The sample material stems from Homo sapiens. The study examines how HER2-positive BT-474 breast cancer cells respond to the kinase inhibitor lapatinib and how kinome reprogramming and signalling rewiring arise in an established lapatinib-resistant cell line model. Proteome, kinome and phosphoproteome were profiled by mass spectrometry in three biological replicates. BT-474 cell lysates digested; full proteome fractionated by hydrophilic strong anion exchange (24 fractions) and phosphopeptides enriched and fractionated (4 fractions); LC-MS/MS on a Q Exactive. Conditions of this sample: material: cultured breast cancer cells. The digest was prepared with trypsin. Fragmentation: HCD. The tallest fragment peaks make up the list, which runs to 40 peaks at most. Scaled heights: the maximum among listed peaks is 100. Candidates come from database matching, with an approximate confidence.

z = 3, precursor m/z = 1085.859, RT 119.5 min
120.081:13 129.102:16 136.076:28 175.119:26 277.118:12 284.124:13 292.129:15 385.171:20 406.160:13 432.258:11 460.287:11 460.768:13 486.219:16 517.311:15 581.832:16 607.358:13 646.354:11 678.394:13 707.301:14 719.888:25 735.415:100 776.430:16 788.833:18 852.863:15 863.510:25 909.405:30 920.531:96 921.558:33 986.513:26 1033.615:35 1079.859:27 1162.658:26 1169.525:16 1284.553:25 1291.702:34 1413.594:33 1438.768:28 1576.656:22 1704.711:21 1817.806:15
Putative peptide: [Acetyl]-ASTTTC[Carbamidomethyl]TRFTDEYQLFEELGKGAFSVVR
Probability correct: 0.99
Modified residues: acetylation on the N-terminus and carbamidomethylation on C6 | Molecular formula: C143H219N37O48S | Calculated mass: 3254.5554 Da | Backbone bonds with an ion: 16 of 27 | Source protein: Calcium/calmodulin-dependent protein kinase type II subunit delta (CAMK2D, Q13557) | Position in protein: 2-29 | Organism: Homo sapiens | Precursor neutral mass: 3254.555 Da | Residues whose order the peaks leave open: A1-T10, S25-V27
Annotated peaks:
ion	m/z
immonium F	120.08
immonium Y	136.08
y1	175.12
int FE	277.12
b3-H2O	284.12
int YQ	292.13
b4-H2O	385.17
int FEE	406.16
y8^2+	432.26
y4	460.29
y9^2+	460.77
b5-H2O	486.22
y10^2+	517.31
y11^2+	581.83
y5	607.36
y12^2+	646.35
y6	678.39
b12^2+	707.30
y13^2+	719.89
y7	735.42
y14^2+	776.43
b13^2+	788.83
b14^2+	852.86
y8	863.51
b15^2+	909.41
y9	920.53
y17^2+	986.51
y10	1033.62
precursor-H2O^3+	1079.86
y11	1162.66
b10	1169.53
b11	1284.55
y12	1291.70
b12	1413.59
y13	1438.77
b13	1576.66
b14	1704.71
b15	1817.81